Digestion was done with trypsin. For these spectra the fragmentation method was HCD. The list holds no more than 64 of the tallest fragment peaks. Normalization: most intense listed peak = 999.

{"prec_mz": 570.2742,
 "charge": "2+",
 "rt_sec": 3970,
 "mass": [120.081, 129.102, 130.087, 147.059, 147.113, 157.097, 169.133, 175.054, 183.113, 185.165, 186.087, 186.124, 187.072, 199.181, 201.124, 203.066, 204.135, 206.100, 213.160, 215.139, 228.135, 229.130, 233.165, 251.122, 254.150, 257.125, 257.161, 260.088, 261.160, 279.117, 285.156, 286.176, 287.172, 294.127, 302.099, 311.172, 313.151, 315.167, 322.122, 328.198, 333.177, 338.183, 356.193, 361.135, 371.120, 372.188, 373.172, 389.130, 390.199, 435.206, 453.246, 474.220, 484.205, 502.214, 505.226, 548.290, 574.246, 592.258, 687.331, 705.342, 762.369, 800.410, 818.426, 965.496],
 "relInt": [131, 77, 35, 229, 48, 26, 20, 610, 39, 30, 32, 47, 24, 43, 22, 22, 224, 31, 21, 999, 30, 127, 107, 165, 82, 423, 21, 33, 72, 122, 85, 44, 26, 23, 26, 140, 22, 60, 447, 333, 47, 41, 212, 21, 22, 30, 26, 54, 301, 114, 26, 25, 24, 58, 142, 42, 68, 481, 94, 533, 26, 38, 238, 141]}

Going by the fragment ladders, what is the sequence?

The neutral mass calculated from the precursor m/z 570.2742 and charge 2+ is 1138.534 Da.

y ladder (C-terminus first), start = water + proton (19.018):
y1 147.113: +128.095 = K
y2 204.135: +57.022 = G
y3 333.177: +129.042 = E
y4 390.199: +57.022 = G
y5 505.226: +115.027 = D
y6 592.258: +87.032 = S
y7 705.342: +113.084 = L/I
y8 818.426: +113.084 = L/I
y9 965.496: +147.070 = F
The gap from the last y ion to the whole peptide (MH+) is 174.05, which corresponds to maybe S + S

The b series goes from the N-terminus, and its starting value is a proton (1.007):
b? 175.054: +174.047 = maybe S + S
b? 322.122: +147.068 = F
b? 435.206: +113.084 = L/I
b? 548.290: +113.084 = L/I

From these steps alone: <gap 174.047>FLLSDGEGK. I and L are not distinguished.

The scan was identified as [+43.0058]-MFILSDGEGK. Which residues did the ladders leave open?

Gap 174.047 -> [+43.0058]-M (174.046)
Its calculated mass is 1138.533 Da, and the precursor gives 1138.534.

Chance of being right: 99%
Interpreted peaks:
120.081: imm(F)
129.102: y1-H2O
130.087: y1-NH3
147.059: a1
147.113: y1
175.054: b1
183.113: int(LS-H2O)
186.124: y2-H2O
187.072: int(GE)
201.124: int(LS)
203.066: int(SD)
204.135: y2
233.165: int(FI-CO)
260.088: int(SDG)
261.160: int(FI)
294.127: a2
302.099: int(DGE)
315.167: y3-H2O
322.122: b2
333.177: y3
372.188: y4-H2O
373.172: y4-NH3
389.130: int(SDGE)
390.199: y4
435.206: b3
505.226: y5
548.290: b4
574.246: y6-H2O
592.258: y6
687.331: y7-H2O
705.342: y7
800.410: y8-H2O
818.426: y8
965.496: y9